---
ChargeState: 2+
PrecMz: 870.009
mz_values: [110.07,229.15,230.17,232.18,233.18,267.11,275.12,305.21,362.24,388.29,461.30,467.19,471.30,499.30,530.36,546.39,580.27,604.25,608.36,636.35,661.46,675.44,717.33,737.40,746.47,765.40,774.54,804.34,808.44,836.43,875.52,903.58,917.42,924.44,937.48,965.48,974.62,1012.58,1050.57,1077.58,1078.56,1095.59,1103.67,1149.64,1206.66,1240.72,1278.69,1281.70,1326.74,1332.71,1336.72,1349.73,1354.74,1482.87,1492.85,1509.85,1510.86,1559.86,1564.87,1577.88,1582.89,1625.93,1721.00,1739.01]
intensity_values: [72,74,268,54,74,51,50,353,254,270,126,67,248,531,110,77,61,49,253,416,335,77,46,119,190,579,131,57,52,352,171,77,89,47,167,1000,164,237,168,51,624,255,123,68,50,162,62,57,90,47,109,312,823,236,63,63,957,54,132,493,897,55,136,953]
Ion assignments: {"y2 +PL": 229.15, "y3 +K(tmtpro)": 661.46, "y4 +I": 774.54, "y5 +E": 903.58, "y6 +A": 974.62, "y7 +E": 1103.67, "y8 +H": 1240.72, "b1 +(tmtpro)-G": 362.24, "b2 +H": 499.30, "b3 +H": 636.35, "b4 +E": 765.40, "b5 +A": 836.43, "b6 +E": 965.48, "b7 +I": 1078.56, "b8 +K(tmtpro)": 1510.86, "b8-H2O": 1492.85, "a2": 471.30, "a3": 608.36, "a4": 737.40, "a5": 808.44, "a6": 937.48, "a7": 1050.57, "a8": 1482.87, "p": 1739.01, "int. HE": 267.11, "int. HH": 275.12, "int. HEAE": 467.19, "int. K(tmtpro)P": 530.36, "int. IK(tmtpro)": 546.39, "int. EIK(tmtpro)": 675.44, "int. AEIK(tmtpro)": 746.47, "imm H": 110.07, "intact tag": 305.21}
Peptide call: (tmtpro)-GHHEAEIK(tmtpro)PL
ID confidence: 98%
Close rivals: nothing close
Matched intensity: 63% | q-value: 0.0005 | Measured neutral mass: 1738.003 Da

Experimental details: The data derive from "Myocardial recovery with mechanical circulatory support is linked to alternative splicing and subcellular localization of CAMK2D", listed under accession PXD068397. Material from Homo sapiens was analysed. The peptides result from digestion with trypsin. Run on Q Exactive HF-X. Where isotope peaks gave a fragment's charge, it was converted to its singly charged m/z.